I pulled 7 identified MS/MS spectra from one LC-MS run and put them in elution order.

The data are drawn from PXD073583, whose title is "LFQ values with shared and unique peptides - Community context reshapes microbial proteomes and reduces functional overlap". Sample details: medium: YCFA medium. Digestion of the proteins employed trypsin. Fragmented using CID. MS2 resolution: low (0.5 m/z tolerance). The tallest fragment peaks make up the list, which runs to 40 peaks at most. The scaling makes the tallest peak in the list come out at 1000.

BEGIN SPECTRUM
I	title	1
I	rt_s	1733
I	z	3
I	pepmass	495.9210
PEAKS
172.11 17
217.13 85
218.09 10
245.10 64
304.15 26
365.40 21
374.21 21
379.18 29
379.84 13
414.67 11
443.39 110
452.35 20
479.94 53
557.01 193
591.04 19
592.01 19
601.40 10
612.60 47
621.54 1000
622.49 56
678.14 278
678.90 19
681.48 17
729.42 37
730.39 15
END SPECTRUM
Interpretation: MLEQVRPQAEER
Estimated confidence: 99%
Annotated peaks:
mz,ion
217.13,a2 or y3 2+
245.10,b2
304.15,y2
365.40,y6 2+
374.21,b3
379.18,b6 2+
443.39,y7 2+
452.35,y11 3+
557.01,y9 2+
621.54,y10 2+
678.14,y11 2+
729.42,y6
730.39,y6 13C

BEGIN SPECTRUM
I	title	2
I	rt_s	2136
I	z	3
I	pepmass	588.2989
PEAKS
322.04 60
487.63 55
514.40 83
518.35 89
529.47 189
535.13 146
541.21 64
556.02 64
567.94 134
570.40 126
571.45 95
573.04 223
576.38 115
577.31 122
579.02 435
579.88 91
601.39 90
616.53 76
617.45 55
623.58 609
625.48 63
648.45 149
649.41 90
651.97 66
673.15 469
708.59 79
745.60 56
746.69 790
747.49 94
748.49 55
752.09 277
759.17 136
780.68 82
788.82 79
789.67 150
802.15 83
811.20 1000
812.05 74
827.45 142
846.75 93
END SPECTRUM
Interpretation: AAEFVTSGDVPADKEVK
Estimated confidence: 99%
Annotated peaks:
mz,ion
518.35,b5
529.47,y10 2+
541.21,y15 3+
573.04,y11 2+
601.39,b6-H2O or y5-NH3
623.58,y12 2+
673.15,y13 2+
746.69,y14 2+
811.20,y15 2+
846.75,y16 2+

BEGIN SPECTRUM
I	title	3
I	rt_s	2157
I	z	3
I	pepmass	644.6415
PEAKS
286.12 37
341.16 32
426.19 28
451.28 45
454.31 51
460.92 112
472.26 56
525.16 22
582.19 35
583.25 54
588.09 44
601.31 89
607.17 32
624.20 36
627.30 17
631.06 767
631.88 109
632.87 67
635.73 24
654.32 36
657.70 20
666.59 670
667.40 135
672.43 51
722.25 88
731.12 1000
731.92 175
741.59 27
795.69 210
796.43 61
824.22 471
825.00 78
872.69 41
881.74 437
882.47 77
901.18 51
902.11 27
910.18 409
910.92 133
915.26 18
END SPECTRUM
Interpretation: LGDGEEAPNETRPDIYR
Estimated confidence: 99%
Annotated peaks:
mz,ion
286.12,b3
451.28,y3
454.31,b5-H2O
460.92,y7 2+
472.26,b5
583.25,b6-H2O
601.31,b6
631.06,y10 2+
654.32,b7-H2O
666.59,y11 2+
672.43,b7
722.25,y12-H2O 2+ or y12-NH3 2+
731.12,y12 2+
741.59,b14 2+
795.69,y13 2+
824.22,y14 2+
881.74,y15 2+
910.18,y16 2+

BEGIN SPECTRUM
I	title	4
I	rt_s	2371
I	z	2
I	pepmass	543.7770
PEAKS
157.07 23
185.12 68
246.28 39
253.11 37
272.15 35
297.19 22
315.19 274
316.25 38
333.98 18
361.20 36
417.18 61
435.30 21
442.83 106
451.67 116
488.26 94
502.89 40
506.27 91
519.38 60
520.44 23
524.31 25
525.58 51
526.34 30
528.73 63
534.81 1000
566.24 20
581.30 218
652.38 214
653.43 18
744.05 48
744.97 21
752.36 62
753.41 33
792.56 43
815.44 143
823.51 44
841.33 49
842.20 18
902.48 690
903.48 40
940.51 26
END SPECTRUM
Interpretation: ALSYAGYDVK
Estimated confidence: 99%
Annotated peaks:
mz,ion
157.07,a2
185.12,b2
246.28,y2
272.15,b3
361.20,y3
417.18,b4-H2O
435.30,b4
442.83,y8-H2O 2+
451.67,y8 2+
488.26,b5-H2O
506.27,b5
524.31,y4
534.81,prec-H2O 2+
581.30,y5
652.38,y6
653.43,y6 13C
815.44,y7
823.51,b8-H2O
841.33,b8
842.20,b8 13C
902.48,y8
903.48,y8 13C
940.51,b9

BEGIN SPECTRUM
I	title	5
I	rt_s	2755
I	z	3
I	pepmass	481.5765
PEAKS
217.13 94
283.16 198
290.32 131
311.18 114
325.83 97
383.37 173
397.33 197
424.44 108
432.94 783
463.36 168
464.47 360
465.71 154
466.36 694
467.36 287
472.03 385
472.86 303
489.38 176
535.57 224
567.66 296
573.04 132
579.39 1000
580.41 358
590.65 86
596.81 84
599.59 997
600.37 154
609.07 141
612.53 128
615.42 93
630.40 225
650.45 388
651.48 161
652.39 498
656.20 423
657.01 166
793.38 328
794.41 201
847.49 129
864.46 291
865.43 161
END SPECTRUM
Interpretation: LTDGENYAIGYVK
Estimated confidence: 90%
Annotated peaks:
mz,ion
290.32,y5 2+
325.83,y6 2+
397.33,b7 2+
432.94,b8 2+
464.47,y8 2+
466.36,y4
467.36,y4 13C
489.38,b9 2+
579.39,y5
580.41,y5 13C
599.59,b11 2+
630.40,b6
650.45,y6
651.48,y6 13C
793.38,b7
794.41,b7 13C
864.46,b8
865.43,b8 13C

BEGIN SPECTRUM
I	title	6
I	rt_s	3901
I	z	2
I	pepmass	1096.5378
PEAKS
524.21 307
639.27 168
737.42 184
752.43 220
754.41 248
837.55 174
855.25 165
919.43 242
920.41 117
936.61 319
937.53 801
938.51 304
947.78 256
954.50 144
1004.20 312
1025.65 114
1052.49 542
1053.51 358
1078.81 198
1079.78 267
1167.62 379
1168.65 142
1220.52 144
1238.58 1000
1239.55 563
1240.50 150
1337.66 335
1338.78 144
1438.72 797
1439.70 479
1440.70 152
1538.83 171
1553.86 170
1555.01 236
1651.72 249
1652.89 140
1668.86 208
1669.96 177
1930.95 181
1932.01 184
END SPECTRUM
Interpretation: NALLENVTVADDGKIDFDDK
Estimated confidence: 99%
Annotated peaks:
mz,ion
524.21,y4
639.27,y5
737.42,b7-NH3
752.43,y6
754.41,b7
837.55,b8-H2O
919.43,y8-H2O
936.61,b9-H2O
937.53,y8 or b9-NH3
947.78,y17 2+
954.50,b9
1004.20,y18 2+
1025.65,b10
1052.49,y9
1053.51,y9 13C
1167.62,y10
1168.65,y10 13C
1220.52,y11-H2O
1238.58,y11
1239.55,y11 13C
1337.66,y12
1338.78,y12 13C
1438.72,y13
1439.70,y13 13C
1553.86,b15
1651.72,y15
1652.89,y15 13C
1668.86,b16
1669.96,b16 13C
1930.95,b18
1932.01,b18 13C

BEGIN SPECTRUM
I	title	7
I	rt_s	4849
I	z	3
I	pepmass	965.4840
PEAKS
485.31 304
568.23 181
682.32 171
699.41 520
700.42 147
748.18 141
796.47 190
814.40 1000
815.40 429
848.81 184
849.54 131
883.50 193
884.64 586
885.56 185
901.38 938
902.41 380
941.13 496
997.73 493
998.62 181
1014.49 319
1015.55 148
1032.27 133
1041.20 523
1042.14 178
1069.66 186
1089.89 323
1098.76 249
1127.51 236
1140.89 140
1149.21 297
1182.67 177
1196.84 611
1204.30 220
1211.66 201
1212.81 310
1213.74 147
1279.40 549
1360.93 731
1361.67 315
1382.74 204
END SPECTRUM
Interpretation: ENQVDIDPQTAGLLMAAILSDTLM[Oxidation]YR
Estimated confidence: 90%
Annotated peaks:
mz,ion
485.31,y3
568.23,b5-H2O
699.41,y5 or b6
748.18,b14 2+
796.47,b7-H2O or y6-H2O
814.40,y6 or b7
848.81,b16 2+
883.50,a8 or y7-H2O
884.64,b17 2+
901.38,y7
902.41,y7 13C
941.13,b18 2+
997.73,b19 2+
1014.49,y8
1015.55,y8 13C
1032.27,b20-H2O 2+ or y19-H2O 2+
1041.20,y19 2+ or b20 2+
1098.76,y20 2+ or b21 2+
1127.51,y9
1149.21,b22 2+
1196.84,b23-H2O 2+
1211.66,b11
1212.81,y22 2+
1279.40,b24 2+
1360.93,b25 2+
1382.74,y12-H2O